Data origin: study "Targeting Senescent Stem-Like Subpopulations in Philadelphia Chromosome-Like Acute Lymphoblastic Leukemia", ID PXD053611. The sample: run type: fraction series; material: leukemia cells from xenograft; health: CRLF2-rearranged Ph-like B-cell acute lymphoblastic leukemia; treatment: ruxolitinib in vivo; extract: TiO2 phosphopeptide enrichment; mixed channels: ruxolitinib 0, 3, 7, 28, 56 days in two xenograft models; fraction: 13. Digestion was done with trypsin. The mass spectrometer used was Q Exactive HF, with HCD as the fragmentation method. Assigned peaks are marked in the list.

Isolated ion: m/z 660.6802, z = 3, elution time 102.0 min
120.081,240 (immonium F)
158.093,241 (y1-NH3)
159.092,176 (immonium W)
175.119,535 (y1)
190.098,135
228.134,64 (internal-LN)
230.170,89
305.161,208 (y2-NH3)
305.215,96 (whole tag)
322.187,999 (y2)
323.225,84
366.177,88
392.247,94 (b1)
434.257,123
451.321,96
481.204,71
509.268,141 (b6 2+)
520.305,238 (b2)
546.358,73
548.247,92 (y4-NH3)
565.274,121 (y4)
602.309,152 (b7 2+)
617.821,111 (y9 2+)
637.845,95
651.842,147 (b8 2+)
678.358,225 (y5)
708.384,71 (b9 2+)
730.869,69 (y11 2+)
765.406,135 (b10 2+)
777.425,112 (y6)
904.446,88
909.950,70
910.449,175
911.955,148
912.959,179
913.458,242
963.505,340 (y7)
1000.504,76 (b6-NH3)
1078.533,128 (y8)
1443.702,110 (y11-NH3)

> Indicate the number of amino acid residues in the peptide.
The peptide has 13 residues.

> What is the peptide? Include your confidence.
[TMTpro]-SQPERDWVLNEFR - confident

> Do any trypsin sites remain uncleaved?
The sequence shows 1: after R5.

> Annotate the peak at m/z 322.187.
m/z 322.187 = y2; the last 2 residues (FR), charge 1+.